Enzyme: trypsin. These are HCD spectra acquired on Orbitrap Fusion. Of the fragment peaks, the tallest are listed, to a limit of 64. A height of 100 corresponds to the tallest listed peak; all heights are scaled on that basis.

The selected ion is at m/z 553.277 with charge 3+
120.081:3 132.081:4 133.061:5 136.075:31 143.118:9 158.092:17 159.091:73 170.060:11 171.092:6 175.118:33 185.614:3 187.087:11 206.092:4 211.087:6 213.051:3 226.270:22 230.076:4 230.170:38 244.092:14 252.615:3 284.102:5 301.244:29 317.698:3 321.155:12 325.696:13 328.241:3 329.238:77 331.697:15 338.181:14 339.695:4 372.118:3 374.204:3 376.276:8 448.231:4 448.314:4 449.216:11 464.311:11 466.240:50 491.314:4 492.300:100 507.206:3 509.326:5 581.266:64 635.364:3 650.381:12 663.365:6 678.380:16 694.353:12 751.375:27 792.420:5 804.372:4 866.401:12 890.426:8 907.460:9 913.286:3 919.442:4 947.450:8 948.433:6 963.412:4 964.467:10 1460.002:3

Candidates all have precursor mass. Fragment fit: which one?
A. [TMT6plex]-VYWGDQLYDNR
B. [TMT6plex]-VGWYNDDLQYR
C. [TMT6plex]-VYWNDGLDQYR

Best fit: C
Matched ions (b and y): 4 for A, 6 for B and 12 for C.

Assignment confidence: very strong, 99%
Fragment annotation:
b2: 492.300
b1: 329.238
immonium W: 159.091
y4: 581.266
y3: 466.240
whole tag: 230.170
y1: 175.118
immonium Y: 136.075
a1: 301.244
y6: 751.375
y1-NH3: 158.092
b3: 678.380
internal DQ: 244.092
y2: 338.181
y5: 694.353
y7: 866.401
y2-NH3: 321.155
a3: 650.381
y3-NH3: 449.216
a2: 464.311
b6: 964.467
b5-NH3: 890.426
b6-NH3: 947.450
b4: 792.420
y8-NH3: 963.412
y3-H2O: 448.231
internal ND: 230.076